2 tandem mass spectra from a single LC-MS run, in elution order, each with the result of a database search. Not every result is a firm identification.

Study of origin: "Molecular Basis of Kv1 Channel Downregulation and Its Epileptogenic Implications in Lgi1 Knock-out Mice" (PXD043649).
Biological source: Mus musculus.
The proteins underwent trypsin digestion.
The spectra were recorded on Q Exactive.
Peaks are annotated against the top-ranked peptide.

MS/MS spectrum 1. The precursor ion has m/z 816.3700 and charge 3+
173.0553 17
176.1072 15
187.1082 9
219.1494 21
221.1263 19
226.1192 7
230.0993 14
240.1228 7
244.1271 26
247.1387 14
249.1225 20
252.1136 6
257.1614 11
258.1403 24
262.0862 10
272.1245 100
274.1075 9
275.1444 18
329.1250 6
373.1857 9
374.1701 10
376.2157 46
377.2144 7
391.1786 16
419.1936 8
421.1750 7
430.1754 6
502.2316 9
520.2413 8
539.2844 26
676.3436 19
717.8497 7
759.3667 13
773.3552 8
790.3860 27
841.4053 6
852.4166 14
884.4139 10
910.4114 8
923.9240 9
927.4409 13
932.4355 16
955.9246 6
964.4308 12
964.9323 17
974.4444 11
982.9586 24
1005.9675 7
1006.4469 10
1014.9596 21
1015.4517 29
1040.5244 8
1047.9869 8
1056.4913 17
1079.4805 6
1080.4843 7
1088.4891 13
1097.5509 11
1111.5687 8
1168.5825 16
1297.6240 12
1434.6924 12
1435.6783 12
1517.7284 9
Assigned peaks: 173.0553 = b2, 187.1082 = internal-SV, 244.1271 = a3, 249.1225 = internal-FT, 257.1614 = y2-H2O, 262.0862 = internal-TC[Carbamidomethyl], 272.1245 = b3, 376.2157 = y3, 419.1936 = b4, 502.2316 = b5-H2O, 520.2413 = b5, 539.2844 = y4, 676.3436 = y5, 717.8497 = y11(2+), 773.3552 = y6-NH3, 790.3860 = y6, 852.4166 = y14-CH4SO(2+), 884.4139 = y14(2+), 910.4114 = y7-NH3, 927.4409 = y7, 932.4355 = y15-CH4SO(2+), 955.9246 = y15-NH3(2+), 964.4308 = y15(2+), 964.9323 = y15(2+)+i, 982.9586 = y16-CH4SO(2+), 1006.4469 = y16-NH3(2+), 1014.9596 = y16(2+), 1040.5244 = y8, 1056.4913 = y17-CH4SO(2+), 1079.4805 = y17-H2O(2+), 1088.4891 = y17(2+), 1111.5687 = y9, 1297.6240 = y10, 1434.6924 = y11, 1517.7284 = y12-CH4SO
Peptide candidates:
1) GDVFTC[Carbamidomethyl]SVM[Oxidation]HE[Carbamidomethyl]ALHNHYTQK	65%
2) GDVFTC[Carbamidomethyl]SVM[Oxidation]H[Carbamidomethyl]EALHNHYTQK	5%
Localization is not certain.
Precursor neutral mass: 2446.088 Da

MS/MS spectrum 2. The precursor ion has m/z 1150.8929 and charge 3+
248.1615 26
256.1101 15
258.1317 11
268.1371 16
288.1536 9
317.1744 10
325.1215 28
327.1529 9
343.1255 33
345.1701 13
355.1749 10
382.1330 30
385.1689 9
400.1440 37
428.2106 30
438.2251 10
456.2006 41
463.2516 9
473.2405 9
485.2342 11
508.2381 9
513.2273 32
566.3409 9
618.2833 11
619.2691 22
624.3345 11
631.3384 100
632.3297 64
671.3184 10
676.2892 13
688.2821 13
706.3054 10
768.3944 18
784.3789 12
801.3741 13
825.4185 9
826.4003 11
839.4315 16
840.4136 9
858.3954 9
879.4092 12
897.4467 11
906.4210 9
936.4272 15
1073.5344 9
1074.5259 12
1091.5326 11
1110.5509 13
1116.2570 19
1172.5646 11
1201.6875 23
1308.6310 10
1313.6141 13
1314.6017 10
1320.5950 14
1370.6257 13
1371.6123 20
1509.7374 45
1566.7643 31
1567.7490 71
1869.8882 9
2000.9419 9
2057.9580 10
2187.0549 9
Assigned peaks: none made
Peptide candidates: not identified
Precursor neutral mass: 3449.657 Da